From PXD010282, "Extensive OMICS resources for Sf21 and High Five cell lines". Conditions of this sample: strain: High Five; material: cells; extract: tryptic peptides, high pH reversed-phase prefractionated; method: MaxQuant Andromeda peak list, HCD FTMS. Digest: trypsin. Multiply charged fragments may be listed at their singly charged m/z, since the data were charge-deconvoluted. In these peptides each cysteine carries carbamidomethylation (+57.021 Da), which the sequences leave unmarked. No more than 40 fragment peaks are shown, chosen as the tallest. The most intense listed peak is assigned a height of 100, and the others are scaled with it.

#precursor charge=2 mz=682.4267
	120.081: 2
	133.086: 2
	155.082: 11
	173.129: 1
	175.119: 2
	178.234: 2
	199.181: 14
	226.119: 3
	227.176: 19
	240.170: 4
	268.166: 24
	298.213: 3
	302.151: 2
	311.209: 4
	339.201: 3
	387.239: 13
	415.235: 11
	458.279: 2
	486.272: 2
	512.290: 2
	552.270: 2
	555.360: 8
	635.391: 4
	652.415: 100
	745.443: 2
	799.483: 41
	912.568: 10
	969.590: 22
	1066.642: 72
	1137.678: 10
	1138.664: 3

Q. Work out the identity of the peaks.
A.
175.119,y1
555.360,y5
652.415,y6
799.483,y7
912.568,y8
969.590,y9
1066.642,y10
1137.678,y11
227.176,b2
298.213,b3
635.391,y6-NH3
199.181,a2
155.082,internal PG
226.119,internal APG
268.166,internal PGL
339.201,internal LAPG
415.235,internal PGLF
512.290,internal PGLFP
120.081,immonium F

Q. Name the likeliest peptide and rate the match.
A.
1) LLAPGLFPPAVIR | 99%

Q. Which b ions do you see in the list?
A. b2 and b3.

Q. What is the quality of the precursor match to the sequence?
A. Error in ppm: +0.1 (calculated m/z 682.4266).

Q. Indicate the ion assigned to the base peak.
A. The peak at m/z 652.415 is the ion y6, which here means the last 6 residues (PPAVIR), charge 1+.